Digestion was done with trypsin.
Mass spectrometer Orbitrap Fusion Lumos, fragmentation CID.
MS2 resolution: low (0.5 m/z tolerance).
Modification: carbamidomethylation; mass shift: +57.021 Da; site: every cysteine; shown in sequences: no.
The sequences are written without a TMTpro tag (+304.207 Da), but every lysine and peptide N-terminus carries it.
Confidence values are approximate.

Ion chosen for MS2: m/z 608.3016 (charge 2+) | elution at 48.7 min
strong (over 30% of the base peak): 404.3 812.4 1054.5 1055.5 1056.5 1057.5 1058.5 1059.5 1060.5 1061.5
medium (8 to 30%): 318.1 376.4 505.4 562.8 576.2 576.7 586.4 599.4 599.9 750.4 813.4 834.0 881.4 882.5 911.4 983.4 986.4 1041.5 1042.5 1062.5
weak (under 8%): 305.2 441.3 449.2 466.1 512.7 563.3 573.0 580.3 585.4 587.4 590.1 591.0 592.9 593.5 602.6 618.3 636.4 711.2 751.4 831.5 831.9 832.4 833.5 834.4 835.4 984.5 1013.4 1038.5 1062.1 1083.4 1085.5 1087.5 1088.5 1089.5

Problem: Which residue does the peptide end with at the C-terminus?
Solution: R, arginine.

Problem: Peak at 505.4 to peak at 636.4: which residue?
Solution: Observed 131.0, residue mass 131.0, matched to methionine (M).

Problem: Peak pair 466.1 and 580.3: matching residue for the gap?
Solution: gap=114.2; residue=asparagine (N); residue mass=114.0

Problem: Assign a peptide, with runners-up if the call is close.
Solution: VTMNMCR (very strong, 99%)

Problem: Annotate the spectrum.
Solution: 812.4 y6+, 404.3 b1+, 750.4 b4+, 881.4 b5+, 599.4 prec-H2O++, 1041.5 b6+, 376.4 a1+, 813.4 y6+ isotope, 505.4 b2+, 882.5 b5+ isotope, 318.1 y2-NH3+, 1042.5 b6+ isotope, 636.4 b3+, 580.3 y4+, 563.3 y4-NH3+, 449.2 y3-NH3+, 751.4 b4+ isotope, 466.1 y3+, 618.3 b3-H2O+

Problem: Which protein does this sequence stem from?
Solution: Alpha-2-macroglobulin (A2M, Q7SIH1, Bos taurus), residues 264 to 270.